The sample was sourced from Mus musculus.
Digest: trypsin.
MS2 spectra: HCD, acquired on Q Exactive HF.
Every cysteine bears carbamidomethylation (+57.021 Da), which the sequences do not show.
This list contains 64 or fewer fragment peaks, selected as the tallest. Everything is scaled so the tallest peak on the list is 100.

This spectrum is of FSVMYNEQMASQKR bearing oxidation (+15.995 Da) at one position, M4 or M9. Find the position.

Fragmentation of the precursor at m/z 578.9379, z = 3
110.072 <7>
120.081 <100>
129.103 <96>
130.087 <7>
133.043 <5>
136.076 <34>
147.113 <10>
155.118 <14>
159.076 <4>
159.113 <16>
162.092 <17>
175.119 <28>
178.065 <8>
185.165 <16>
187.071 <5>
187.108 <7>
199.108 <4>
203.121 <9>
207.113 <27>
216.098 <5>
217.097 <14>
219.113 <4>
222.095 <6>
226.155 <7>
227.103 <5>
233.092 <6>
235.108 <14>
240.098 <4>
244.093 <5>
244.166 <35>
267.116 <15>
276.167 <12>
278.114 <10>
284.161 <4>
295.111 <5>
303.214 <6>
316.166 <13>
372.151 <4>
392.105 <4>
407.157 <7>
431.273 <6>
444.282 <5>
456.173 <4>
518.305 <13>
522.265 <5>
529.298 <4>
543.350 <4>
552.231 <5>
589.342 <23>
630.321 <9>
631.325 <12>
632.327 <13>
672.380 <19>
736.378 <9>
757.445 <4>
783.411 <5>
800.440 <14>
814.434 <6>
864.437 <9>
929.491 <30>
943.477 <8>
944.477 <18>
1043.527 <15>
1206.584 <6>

M9, not M4, is consistent with y6 at 736.378 and y7 at 864.437. The answer is M9, corresponding to FSVMYNEQM[+15.9949]ASQKR.

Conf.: 99%
Ion assignments:
120.081 imm. F
136.076 imm. Y
175.119 y1
207.113 a2
217.097 b2-H2O
235.108 b2
303.214 y2
316.166 b3-H2O
372.151 internal-NEQ
407.157 internal-YNE
431.273 y3
518.305 y4
589.342 y5
672.380 y6-CH4SO
736.378 y6
800.440 y7-CH4SO
864.437 y7
1043.527 y9-CH4SO
1206.584 y10-CH4SO